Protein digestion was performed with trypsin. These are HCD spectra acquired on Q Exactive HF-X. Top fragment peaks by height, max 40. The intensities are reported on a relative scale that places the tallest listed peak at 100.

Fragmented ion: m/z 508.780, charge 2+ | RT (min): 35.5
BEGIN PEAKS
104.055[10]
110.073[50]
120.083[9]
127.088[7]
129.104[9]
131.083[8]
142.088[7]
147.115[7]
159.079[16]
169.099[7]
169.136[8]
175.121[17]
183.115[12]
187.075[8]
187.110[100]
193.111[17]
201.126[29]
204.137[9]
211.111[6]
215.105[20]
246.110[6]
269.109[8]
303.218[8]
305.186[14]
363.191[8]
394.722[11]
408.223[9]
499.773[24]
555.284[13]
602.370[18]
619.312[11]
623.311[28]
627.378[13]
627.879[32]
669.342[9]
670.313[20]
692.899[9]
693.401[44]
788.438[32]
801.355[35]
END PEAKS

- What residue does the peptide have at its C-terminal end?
  Arginine (R).

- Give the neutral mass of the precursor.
  The m/z less the proton mass (1.00728), all multiplied by 2, is 1015.545 Da.

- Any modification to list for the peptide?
  No reportable modification.

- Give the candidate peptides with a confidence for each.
  EVGEGIEKR
Conf.: 98%
Also possible: -

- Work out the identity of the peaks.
  175.121 = y1, 303.218 = y2, 602.370 = y5, 788.438 = y7, 394.722 = y7(2+), 211.111 = b2-H2O, 201.126 = a2, 499.773 = precursor-H2O(2+)

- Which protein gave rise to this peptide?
  Elongation factor Ts (tsf, A0AAW8RBL8, Carnobacterium divergens), residues 271 to 279 (other genes whose proteins hold it: 1).

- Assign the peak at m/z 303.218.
  The annotation at m/z 303.218 is y2, which stands for the last 2 residues (KR), charge 1+.